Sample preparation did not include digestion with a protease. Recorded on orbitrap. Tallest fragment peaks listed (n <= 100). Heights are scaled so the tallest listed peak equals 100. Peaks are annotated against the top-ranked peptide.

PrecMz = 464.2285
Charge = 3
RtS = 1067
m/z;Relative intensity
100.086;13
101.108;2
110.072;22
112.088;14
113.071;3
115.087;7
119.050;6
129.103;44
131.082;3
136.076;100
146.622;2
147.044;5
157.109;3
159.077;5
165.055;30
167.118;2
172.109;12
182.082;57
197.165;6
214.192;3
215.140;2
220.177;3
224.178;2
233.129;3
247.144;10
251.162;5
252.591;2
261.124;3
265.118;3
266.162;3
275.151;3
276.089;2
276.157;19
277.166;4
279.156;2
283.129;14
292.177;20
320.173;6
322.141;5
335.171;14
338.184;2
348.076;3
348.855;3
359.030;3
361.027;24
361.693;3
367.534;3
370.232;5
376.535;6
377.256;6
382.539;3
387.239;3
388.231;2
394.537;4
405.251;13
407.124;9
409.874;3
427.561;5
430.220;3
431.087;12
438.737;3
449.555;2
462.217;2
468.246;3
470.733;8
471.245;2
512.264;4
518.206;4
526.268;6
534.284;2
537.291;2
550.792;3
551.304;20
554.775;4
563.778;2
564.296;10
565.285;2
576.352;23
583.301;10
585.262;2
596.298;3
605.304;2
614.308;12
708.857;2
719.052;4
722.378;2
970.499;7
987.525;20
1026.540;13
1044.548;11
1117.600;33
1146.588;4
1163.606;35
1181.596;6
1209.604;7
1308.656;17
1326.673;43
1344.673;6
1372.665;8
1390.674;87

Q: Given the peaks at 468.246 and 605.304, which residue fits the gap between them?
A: Difference 137.058, in line with histidine (H) (residue mass 137.059).

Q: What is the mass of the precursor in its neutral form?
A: M = (m/z − 1.00728) × 3 = 1389.664 Da.

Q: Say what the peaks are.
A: 182.082 y1+; 283.129 y2+; 468.246 y4+; 605.304 y5+; 320.173 b2+; 462.217 b6++; 526.268 b7++; 554.775 b8++; 1209.604 b9+; 265.118 y2-H2O+; 322.141 y3-H2O+; 722.378 b5-CH4SO+; 987.525 b7-CH4SO+; 1044.548 b8-CH4SO+; 596.298 b9-H2O++; 292.177 a2+; 1181.596 a9+; 1390.674 precursor+; 101.108 imm. K; 110.072 imm. H; 112.088 imm. R-NH3; 136.076 imm. Y

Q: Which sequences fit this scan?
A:
- RYM(+15.99)YRHKGTY | almost certain, 99%

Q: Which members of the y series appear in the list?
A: y1, y2, y4 and y5.